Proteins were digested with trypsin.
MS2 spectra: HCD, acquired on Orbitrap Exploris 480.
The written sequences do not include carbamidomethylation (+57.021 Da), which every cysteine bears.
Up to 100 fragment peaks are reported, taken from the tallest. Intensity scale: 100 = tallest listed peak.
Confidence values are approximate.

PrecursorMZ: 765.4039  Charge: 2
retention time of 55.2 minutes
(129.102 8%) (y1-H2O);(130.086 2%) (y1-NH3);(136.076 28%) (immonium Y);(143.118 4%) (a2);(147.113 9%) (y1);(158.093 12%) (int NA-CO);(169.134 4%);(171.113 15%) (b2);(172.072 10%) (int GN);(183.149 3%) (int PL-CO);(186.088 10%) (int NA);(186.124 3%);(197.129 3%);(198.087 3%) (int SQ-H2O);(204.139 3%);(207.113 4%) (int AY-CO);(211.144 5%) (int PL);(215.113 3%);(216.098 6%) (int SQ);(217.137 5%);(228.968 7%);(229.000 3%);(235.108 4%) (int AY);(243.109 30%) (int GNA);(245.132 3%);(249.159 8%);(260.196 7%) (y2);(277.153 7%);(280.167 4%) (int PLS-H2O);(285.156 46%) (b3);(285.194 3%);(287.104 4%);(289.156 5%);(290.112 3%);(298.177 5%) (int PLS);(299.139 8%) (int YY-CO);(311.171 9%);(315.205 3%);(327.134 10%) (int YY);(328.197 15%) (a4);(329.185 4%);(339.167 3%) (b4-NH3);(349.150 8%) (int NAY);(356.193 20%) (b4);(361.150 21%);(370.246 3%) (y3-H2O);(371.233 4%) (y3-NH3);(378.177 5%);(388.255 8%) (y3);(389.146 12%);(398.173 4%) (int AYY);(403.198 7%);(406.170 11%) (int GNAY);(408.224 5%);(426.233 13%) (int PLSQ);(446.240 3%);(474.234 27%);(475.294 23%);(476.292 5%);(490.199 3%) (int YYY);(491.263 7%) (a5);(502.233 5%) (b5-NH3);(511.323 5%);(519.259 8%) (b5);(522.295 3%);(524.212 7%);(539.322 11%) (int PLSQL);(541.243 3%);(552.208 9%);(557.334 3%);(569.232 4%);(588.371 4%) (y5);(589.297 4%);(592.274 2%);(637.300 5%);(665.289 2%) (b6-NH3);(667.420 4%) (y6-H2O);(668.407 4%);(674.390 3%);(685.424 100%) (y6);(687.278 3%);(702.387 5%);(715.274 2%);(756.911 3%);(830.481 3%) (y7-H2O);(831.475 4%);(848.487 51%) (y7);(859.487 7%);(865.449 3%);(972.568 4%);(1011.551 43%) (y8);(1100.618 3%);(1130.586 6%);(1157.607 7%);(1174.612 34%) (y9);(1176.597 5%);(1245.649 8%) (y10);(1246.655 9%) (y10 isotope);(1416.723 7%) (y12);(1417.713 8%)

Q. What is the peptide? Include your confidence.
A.
#1 IGNAYYYPLSQLK - 0.99

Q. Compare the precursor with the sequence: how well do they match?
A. The error is +0.4 ppm relative to the theoretical m/z of 765.4036.

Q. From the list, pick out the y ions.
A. y1, y2, y3, y5, y6, y7, y8, y9, y10 and y12.